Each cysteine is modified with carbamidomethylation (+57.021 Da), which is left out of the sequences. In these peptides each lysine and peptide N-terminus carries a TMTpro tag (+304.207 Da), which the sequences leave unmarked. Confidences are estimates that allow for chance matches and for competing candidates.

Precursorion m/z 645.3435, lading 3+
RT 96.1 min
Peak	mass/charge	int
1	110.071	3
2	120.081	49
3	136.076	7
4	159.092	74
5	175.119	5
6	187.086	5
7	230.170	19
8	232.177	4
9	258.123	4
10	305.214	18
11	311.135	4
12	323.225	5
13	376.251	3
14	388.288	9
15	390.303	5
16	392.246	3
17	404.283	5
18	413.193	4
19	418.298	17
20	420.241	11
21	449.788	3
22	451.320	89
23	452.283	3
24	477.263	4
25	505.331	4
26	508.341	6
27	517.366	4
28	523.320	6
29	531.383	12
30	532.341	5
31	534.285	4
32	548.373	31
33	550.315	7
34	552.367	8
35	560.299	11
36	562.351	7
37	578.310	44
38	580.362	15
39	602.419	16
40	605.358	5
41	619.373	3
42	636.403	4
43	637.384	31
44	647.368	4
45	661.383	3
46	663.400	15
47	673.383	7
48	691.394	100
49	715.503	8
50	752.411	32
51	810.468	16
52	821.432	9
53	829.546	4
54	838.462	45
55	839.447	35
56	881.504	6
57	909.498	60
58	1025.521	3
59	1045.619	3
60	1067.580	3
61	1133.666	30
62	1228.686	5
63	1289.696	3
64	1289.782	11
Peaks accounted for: 451.320 -> y1, 580.362 -> y2, 637.384 -> y3, 752.411 -> y4, 839.447 -> y5, 1025.521 -> y6, 420.241 -> b1, 477.263 -> b2, 578.310 -> b3, 691.394 -> b4, 838.462 -> b5, 909.498 -> b6, 562.351 -> y2-18, 619.373 -> y3-18, 821.432 -> y5-18, 560.299 -> b3-18, 673.383 -> b4-18, 392.246 -> a1, 550.315 -> a3, 663.400 -> a4, 810.468 -> a5, 881.504 -> a6, 258.123 -> int. AW, 120.081 -> imm. F, 159.092 -> imm. W, 305.214 -> tag ion
Assignment: DGTLFAWSN[Deamidated]GEK
Certainty: firm, 99%
Modified residues: deamidation on N9
Chemical formula: C75[13C]14H134N16[15N]4O27
Calculated monoisotopic mass: 1933.0078 Da
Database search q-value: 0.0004
Species: Mus musculus
Neutral mass: 1933.009 Da

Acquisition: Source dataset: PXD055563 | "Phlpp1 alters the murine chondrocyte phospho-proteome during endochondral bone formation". The sample comes from Mus musculus. Recorded for this sample: material: chondrocytes; extract: total protein (unenriched); fraction: 04. The protease used was trypsin. MS/MS acquired on Orbitrap Fusion Lumos.